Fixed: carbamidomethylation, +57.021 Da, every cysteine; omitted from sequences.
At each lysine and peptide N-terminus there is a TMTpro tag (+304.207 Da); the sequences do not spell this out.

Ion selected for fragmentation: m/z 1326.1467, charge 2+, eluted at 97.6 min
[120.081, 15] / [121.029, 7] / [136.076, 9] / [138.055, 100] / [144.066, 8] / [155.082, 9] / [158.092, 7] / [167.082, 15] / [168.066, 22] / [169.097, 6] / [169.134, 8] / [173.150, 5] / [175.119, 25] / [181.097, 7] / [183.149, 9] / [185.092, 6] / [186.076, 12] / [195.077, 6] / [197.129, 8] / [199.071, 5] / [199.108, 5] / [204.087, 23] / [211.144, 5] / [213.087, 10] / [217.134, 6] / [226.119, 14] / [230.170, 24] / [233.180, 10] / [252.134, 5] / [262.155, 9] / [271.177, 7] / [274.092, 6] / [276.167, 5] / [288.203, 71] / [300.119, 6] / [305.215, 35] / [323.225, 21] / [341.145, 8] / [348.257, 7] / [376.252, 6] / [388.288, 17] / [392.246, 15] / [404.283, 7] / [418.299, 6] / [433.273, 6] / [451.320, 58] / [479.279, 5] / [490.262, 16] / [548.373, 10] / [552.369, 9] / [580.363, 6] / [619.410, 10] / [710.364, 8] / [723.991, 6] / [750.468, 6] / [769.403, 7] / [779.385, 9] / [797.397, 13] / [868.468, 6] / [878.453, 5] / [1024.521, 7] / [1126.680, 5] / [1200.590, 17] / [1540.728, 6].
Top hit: SSSGSSVQSPQDFLSFTDSDLR 0.90
Formula: C106[13C]7H176N28[15N]2O43
Theoretical neutral mass: 2650.2683 Da
Intensity explained: 33%
Cleavages seen: 10 of 21
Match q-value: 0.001
From protein: Protein AF-10 (Mllt10, O54826)
Taxon: Mus musculus
Precursor neutral mass: 2650.279 Da
Residues whose order the peaks leave open: S3-S5, V7-Q8, P10-D12, F13-D18, S19-D20
What each peak is: {"120.081": "imm F", "158.092": "y1-NH3", "175.119": "y1", "271.177": "y2-NH3", "288.203": "y2", "305.215": "whole tag", "341.145": "PQD internal", "392.246": "b1", "479.279": "b2", "490.262": "y4", "710.364": "b5", "769.403": "a6", "779.385": "b6-H2O", "797.397": "b6", "878.453": "b7-H2O", "1024.521": "b8", "1200.590": "y10", "1540.728": "y13"}

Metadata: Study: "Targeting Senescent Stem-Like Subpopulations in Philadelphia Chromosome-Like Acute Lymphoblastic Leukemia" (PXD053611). Sample source (organism): Mus musculus. Sample details: run type: fraction series; material: leukemia cells from xenograft; health: CRLF2-rearranged Ph-like B-cell acute lymphoblastic leukemia; treatment: ruxolitinib in vivo; extract: TiO2 phosphopeptide enrichment; mixed channels: ruxolitinib 0, 3, 7, 28, 56 days in two xenograft models; fraction: 20. Enzyme: trypsin. Instrument: Q Exactive HF; fragmentation: HCD.